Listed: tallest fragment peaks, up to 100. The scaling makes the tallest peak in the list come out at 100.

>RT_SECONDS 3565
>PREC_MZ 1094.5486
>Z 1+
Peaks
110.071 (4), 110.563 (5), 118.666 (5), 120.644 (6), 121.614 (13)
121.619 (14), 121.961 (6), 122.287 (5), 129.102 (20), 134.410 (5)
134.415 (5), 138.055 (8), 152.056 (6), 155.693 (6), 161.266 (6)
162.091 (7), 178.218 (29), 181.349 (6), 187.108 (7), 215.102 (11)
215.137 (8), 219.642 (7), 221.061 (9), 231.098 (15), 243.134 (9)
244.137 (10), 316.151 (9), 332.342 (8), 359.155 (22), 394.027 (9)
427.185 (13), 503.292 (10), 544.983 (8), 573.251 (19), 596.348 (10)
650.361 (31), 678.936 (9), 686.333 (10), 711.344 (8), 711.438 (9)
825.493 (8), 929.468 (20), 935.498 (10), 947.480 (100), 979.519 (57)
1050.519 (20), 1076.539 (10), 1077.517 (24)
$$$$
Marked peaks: 650.36 -> y5, 979.52 -> y8 +VTE, 215.10 -> b2 +DV, 316.15 -> b3 +T, 573.25 -> b5 +EQ, 686.33 -> b6 +I, 929.47 -> b8 +SR, 427.19 -> b4-H2O, 187.11 -> a2, 1076.54 -> p-H2O, 1077.52 -> p-NH3, 359.16 -> int. TEQ
Top hit: DVTEQISRF (confident)
Bond coverage: 7 of 8
Protein match: TATA box-binding protein-associated factor RNA polymerase I subunit C (TAF1C, Q15572)
Neutral mass: 1093.541 Da
Order not shown by the fragments: S7-R8

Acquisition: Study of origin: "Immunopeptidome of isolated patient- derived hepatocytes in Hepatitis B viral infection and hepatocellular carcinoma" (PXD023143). Sample: Homo sapiens. Sample conditions: extract: HLA-I bound peptides (immunoprecipitation). The peptides were measured without protease digestion. The peptide ions were fragmented by HCD; the mass spectrometer was Orbitrap Fusion Lumos.